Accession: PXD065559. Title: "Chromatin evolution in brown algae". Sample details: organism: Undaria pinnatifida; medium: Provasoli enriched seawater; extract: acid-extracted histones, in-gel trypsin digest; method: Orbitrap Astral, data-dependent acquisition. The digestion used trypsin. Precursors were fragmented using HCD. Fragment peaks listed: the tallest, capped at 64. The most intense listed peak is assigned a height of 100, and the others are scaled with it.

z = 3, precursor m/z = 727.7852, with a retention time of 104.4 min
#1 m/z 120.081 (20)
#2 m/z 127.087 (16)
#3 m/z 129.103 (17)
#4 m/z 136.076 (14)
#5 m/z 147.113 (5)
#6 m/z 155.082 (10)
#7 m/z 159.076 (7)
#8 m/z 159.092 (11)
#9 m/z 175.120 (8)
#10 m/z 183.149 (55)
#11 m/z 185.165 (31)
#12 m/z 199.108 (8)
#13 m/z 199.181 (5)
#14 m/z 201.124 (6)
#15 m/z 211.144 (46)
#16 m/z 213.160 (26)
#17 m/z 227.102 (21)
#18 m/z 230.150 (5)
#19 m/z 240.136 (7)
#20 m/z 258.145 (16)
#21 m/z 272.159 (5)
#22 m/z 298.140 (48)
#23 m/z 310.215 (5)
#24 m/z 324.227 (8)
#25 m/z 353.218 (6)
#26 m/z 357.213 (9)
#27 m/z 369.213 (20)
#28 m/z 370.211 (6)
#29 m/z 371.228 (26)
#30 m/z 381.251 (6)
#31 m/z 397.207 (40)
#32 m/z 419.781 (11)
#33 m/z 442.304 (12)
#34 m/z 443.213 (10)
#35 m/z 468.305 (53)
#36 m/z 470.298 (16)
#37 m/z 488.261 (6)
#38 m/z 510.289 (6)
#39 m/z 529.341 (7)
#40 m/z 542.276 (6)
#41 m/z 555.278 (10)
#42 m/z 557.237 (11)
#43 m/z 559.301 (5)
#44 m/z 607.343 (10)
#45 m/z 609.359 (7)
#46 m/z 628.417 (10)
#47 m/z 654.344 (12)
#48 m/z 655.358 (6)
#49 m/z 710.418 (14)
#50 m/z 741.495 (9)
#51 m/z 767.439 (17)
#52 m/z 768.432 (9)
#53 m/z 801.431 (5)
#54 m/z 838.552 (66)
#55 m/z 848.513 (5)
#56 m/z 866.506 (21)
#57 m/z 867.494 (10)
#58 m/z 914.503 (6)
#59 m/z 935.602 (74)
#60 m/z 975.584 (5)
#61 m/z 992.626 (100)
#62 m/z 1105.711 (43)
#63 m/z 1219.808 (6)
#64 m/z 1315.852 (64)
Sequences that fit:
1. IVTGVPEAVPIIGPPIVQLLR (0.70)
2. IVTGVPEAVPILGPPIVQLLR (0.30)
Measured neutral mass: 2180.334 Da
Annotation (best match):
127.087 internal GP-CO
155.082 internal GP
159.076 internal TG
175.120 y1
183.149 internal PI-CO
185.165 a2
199.108 internal PE-CO
201.124 internal VT
211.144 internal PI
213.160 b2
227.102 internal PE
240.136 internal VTG-H2O
258.145 internal VTG
298.140 internal PEA
310.215 internal VPI
324.227 internal PII
353.218 b4-H2O
357.213 internal VTGV
371.228 b4
381.251 internal AVPI
397.207 internal VPEA
419.781 y7++
442.304 a5
468.305 y8++
470.298 b5
529.341 y4
607.343 internal PEAVPI
628.417 y5
741.495 y6
767.439 b8
838.552 y7
866.506 b9
935.602 y8
975.584 y9-NH3
992.626 y9
1105.711 y10
1315.852 y12